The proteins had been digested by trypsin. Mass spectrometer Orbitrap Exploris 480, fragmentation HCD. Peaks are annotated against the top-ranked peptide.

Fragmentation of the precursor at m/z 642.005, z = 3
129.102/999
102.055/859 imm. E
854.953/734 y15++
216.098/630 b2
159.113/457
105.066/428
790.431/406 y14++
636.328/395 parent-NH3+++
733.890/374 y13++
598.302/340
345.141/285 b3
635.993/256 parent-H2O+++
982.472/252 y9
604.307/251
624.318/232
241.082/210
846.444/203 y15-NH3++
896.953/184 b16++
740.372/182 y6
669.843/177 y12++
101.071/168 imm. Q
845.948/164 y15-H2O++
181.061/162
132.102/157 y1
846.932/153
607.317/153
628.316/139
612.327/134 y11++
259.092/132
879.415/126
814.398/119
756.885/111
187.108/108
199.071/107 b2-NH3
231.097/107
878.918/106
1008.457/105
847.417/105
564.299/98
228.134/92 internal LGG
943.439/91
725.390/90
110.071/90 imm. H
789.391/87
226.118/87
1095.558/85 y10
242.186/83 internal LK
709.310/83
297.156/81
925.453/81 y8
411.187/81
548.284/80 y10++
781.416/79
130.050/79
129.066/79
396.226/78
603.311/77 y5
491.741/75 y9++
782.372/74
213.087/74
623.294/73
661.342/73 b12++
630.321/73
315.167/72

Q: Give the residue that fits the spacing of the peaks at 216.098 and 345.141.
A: The gap equals 129.043 and corresponds to glutamate (E), which has a residue mass of 129.043.

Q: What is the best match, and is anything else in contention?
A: SQELKDKLGGQHRDAEL (confident, 99%)

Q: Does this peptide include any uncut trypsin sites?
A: Yes, 3: after K5, K7 and R13.

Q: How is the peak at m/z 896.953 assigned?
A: Peak at m/z 896.953, assigned b16++: the first 16 residues (SQELKDKLGGQHRDAE), charge 2+.

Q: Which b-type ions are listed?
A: b2, b3, b12 and b16.

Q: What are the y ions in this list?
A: y1, y5, y6, y8, y9, y10, y11, y12, y13, y14 and y15.